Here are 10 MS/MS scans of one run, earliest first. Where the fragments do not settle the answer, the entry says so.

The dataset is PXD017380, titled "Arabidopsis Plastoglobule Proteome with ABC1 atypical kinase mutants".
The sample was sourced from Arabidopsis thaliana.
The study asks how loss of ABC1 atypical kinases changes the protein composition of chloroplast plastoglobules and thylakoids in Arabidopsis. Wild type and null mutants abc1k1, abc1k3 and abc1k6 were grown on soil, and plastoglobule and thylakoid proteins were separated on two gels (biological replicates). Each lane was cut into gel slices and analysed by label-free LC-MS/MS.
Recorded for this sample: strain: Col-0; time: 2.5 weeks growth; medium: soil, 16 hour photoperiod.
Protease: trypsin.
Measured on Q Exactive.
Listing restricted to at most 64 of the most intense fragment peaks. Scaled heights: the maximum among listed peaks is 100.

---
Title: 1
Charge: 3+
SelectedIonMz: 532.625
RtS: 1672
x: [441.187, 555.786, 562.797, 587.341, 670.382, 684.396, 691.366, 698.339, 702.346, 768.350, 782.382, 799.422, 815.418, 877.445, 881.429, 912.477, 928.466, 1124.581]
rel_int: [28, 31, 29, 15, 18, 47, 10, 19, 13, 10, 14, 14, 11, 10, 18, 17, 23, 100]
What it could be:
1. TIEKPVEDPSE[Methyl]LPK	35%
Fragment annotation:
587.34 y5
684.40 y6
799.42 y7
928.47 y8
1124.58 y10
562.80 y10(2+)
691.37 y12(2+)
912.48 b8

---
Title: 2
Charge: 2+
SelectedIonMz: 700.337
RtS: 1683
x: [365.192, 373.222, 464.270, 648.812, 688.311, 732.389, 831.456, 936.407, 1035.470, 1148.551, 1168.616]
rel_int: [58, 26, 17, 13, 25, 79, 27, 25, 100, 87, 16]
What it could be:
1. NHIVTEW[Dioxidation]DTPR	35%
Fragment annotation:
373.22 y3
936.41 y7
1035.47 y8
1148.55 y9
365.19 b3
464.27 b4
688.31 y5-18

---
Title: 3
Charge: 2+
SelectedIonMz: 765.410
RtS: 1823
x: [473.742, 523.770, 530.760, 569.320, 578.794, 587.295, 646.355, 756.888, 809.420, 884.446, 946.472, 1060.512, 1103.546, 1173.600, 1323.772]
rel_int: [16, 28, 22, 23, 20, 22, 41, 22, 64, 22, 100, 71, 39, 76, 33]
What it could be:
1. SGVLLNHYGLTEAR	90%
Fragment annotation:
646.36 y6
809.42 y7
946.47 y8
473.74 y8(2+)
1060.51 y9
530.76 y9(2+)
1173.60 y10
587.30 y10(2+)
884.45 b8
578.79 y10-17(2+)
756.89 parent-17(2+)

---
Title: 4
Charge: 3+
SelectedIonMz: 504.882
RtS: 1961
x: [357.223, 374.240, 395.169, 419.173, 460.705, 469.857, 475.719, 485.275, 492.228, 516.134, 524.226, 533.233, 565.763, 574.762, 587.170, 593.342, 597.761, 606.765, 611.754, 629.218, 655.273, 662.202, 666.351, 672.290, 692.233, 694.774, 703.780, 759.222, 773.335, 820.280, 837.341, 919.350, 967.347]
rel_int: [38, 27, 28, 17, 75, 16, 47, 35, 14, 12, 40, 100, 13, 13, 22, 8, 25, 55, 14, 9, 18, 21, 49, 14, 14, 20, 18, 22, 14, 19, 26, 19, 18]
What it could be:
1. ANDFDLM[Oxidation]YEQVK and an aluminium ion in place of three protons (+23.958 Da), position not fixed by the fragments	40%
Fragment annotation:
374.24 y3
837.34 y6
419.17 y6(2+)
475.72 y7(2+)
533.23 y8(2+)
606.77 y9(2+)
672.29 y5-18
524.23 y8-18(2+)
574.76 y9-64(2+)
597.76 y9-18(2+)
655.27 y10-18(2+)

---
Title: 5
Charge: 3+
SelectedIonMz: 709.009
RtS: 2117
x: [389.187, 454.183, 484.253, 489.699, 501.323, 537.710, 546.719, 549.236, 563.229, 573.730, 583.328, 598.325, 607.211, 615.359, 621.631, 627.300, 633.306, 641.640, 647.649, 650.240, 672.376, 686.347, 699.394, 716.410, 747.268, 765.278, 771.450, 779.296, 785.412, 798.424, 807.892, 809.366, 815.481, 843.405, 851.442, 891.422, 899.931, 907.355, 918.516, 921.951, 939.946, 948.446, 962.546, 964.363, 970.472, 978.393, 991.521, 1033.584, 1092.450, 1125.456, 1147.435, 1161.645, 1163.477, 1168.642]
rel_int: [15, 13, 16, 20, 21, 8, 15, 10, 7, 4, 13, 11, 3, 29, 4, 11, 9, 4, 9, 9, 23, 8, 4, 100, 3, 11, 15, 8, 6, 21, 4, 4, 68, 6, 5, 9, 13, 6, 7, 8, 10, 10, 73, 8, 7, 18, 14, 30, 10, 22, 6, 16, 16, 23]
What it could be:
1. ANPNADASAQQAFVTNVINR and an aluminium ion in place of three protons (+23.958 Da), position not fixed by the fragments	90%
Fragment annotation:
501.32 y4
615.36 y5
716.41 y6
815.48 y7
962.55 y8
1033.58 y9
1161.65 y10
921.95 y17(2+)
970.47 y18(2+)
607.21 b6
765.28 b8
964.36 b10
1092.45 b11
1163.48 b12
598.33 y5-17
699.39 y6-17
747.27 b8-18

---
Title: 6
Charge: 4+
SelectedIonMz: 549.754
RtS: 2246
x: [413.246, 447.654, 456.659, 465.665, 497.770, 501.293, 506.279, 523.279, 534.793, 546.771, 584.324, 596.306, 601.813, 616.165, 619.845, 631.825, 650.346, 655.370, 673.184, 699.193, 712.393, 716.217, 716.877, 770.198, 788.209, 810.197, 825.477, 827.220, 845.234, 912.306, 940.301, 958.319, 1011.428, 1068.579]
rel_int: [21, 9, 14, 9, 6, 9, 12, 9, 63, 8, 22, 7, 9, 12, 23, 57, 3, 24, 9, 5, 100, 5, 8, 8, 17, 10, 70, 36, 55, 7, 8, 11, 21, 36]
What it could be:
1. AGSM[Oxidation]DNGDGIAVGWLGHPVFR with an aluminium ion in place of three protons (+23.958 Da) (unlocalised)	90%
Fragment annotation:
655.37 y5
712.39 y6
825.48 y7
413.25 y7(2+)
506.28 y8(2+)
1068.58 y9
534.79 y9(2+)
584.32 y10(2+)
619.85 y11(2+)
616.17 b6
673.18 b7
788.21 b8
845.23 b9
958.32 b10
497.77 y8-17(2+)
770.20 b8-18
827.22 b9-18
940.30 b10-18

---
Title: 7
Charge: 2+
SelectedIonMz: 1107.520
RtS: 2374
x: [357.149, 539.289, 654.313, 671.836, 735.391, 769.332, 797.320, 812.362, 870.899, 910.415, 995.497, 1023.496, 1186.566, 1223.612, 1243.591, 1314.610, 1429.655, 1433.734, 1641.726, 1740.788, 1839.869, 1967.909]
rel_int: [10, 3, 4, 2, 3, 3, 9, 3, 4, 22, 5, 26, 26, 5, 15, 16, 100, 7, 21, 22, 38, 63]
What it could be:
1. AQEEMAHLLYGADPDVVQPM	99%
Fragment annotation:
797.32 b7
910.42 b8
1023.50 b9
1186.57 b10
1243.59 b11
1314.61 b12
1429.66 b13
1641.73 b15
1740.79 b16
870.90 b16(2+)
1839.87 b17
1967.91 b18
812.36 b15-18(2+)
769.33 a7
995.50 a9

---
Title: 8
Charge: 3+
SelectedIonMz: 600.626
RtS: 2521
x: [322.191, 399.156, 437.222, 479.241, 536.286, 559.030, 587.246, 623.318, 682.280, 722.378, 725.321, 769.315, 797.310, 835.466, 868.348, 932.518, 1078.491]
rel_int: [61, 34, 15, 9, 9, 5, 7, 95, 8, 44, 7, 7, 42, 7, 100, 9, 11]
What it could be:
1. GILDVC[Carbamidomethyl]DAPLVSVDFR + an aluminium ion in place of three protons (+23.958 Da) (site open)	90%
Fragment annotation:
322.19 y2
437.22 y3
536.29 y4
623.32 y5
722.38 y6
835.47 y7
932.52 y8
682.28 b6
797.31 b7
868.35 b8
1078.49 b10
769.32 a7

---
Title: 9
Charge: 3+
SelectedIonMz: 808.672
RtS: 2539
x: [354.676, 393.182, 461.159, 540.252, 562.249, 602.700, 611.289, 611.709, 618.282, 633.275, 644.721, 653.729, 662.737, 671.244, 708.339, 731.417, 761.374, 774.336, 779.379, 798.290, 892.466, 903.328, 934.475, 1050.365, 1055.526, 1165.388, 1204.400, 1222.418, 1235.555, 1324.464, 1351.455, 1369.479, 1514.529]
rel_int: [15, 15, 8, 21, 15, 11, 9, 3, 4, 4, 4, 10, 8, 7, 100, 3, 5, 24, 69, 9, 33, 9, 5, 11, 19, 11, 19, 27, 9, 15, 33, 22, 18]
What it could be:
1. QYNLDNMM[Oxidation]DGFYIAPAFMDK + an aluminium ion in place of three protons (+23.958 Da) (site open)	80%
2. QYNLDNM[Oxidation]MDGFYIAPAFMDK, carrying an aluminium ion in place of three protons (+23.958 Da) at an undetermined site	10%
The peaks do not settle the modification site.
Fragment annotation (first sequence):
393.18 y3
540.25 y4
611.29 y5
708.34 y6
354.68 y6(2+)
779.38 y7
892.47 y8
1055.53 y9
903.33 b7
1050.37 b8
1165.39 b9
1222.42 b10
1369.48 b11
761.37 y7-18
1204.40 b10-18
1351.46 b11-18
1514.53 b12-18

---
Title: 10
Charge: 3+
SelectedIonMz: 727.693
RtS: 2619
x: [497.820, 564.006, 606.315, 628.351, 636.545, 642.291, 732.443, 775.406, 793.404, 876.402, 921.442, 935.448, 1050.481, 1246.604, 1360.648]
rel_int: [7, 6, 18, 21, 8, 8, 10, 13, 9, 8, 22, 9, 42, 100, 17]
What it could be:
1. IYGPLNYNPVEEWFFHR	90%
Fragment annotation:
606.32 y4
921.44 y6
1050.48 y7
1246.60 y9
1360.65 y10